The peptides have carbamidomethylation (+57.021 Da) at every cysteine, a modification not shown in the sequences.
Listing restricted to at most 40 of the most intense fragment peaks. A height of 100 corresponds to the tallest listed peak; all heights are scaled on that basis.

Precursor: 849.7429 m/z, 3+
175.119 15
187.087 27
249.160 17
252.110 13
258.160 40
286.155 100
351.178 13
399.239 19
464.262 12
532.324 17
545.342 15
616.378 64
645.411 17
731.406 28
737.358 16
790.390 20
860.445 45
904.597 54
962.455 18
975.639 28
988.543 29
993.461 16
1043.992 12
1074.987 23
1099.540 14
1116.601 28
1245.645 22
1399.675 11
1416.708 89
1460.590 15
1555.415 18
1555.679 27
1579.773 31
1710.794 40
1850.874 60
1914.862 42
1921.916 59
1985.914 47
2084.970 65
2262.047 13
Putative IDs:
* VWLYAGM(ox)MYGNEQKEDAGSLLR | 60%
* VWLYAGMM(ox)YGNEQKEDAGSLLR | 35%
Neutral mass: 2546.207 Da
Matched peaks, taking the likeliest candidate: 175.12 is y1; 258.16 is a2; 286.16 is b2; 399.24 is b3; 545.34 is y5; 616.38 is y6; 731.41 is y7; 790.39 is y14++; 860.45 is y8; 988.54 is y9; 993.46 is y18++; 1074.99 is y19++; 1116.60 is y10; 1245.65 is y11; 1399.68 is y13-NH3; 1416.71 is y13; 1579.77 is y14; 1850.87 is y17-CH4SO; 1914.86 is y17; 1921.92 is y18-CH4SO; 1985.91 is y18; 2084.97 is y19-CH4SO; 2262.05 is y20

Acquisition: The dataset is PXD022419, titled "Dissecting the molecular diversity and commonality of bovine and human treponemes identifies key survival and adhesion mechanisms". Recorded for this sample: organism: Treponema phagedenis; material: cell pellet. Digest: trypsin. Data acquired on Q Exactive.